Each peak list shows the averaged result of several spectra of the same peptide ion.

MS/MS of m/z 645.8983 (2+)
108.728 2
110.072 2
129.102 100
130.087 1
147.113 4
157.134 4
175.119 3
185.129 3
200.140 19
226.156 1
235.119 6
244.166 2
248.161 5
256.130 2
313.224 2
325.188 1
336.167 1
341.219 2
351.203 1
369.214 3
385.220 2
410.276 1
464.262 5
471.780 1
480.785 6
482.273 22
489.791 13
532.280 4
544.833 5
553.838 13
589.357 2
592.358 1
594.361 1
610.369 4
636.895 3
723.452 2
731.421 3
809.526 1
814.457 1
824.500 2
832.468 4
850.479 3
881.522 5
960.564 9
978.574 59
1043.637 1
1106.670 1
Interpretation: LAKPGTIKPHTK
Match confidence: 99%
Mods: none
Calculated monoisotopic mass: 1289.7820 Da
Backbone bonds with an ion: 11 of 11
Residues the ladder does not order: none
Ion assignments: H immonium 110.072; y1-18 129.102; y1-17 130.087; y1 147.113; a2 157.134; b2 185.129; int(AK) 200.140; int(KP) 226.156; int(PH) 235.119; y2 248.161; int(PGT) 256.130; b3 313.224; int(PHT) 336.167; b7^2+ 341.219; int(PGTI) 369.214; y3 385.220; b4 410.276; y4-18 464.262; y9-18^2+ 480.785; y4 482.273; y9^2+ 489.791; y10-18^2+ 544.833; y10^2+ 553.838; y11^2+ 589.357; y5-18 592.358; int(PGTIKP) 594.361; y5 610.369; precursor-18^2+ 636.895; y6 723.452; b8 809.526; y7 824.500; y8 881.522; y9-18 960.564; y9 978.574; b10 1043.637; y10 1106.670

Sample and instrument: The sample was obtained from Escherichia coli. Spectra were acquired by HCD fragmentation.